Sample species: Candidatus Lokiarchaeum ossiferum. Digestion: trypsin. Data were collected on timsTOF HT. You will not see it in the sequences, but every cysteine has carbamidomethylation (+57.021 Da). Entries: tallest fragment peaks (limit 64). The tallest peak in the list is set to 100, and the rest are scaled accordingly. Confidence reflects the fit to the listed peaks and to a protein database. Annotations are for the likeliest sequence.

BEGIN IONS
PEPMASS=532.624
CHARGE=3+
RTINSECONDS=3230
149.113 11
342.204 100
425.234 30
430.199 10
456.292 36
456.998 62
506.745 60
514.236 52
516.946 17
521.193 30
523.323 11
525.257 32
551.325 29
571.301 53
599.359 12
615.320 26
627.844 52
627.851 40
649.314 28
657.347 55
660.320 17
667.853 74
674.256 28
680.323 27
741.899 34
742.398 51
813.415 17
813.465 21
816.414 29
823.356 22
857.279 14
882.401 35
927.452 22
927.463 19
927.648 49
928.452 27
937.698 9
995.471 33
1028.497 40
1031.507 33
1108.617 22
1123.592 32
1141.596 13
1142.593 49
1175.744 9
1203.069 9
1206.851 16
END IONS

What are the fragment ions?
{"b3": 342.204, "y4": 551.325, "y9 2+": 571.301, "y10 2+": 627.844, "y12 2+": 741.899, "y12 2+ isotope": 742.398, "y6": 813.415, "y7": 927.452, "y9-H2O": 1123.592, "y9": 1141.596}

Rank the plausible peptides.
LDILITNFDKFEK - near certain, 99%

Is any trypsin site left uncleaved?
Missed cleavages: 1; C-terminal to K10.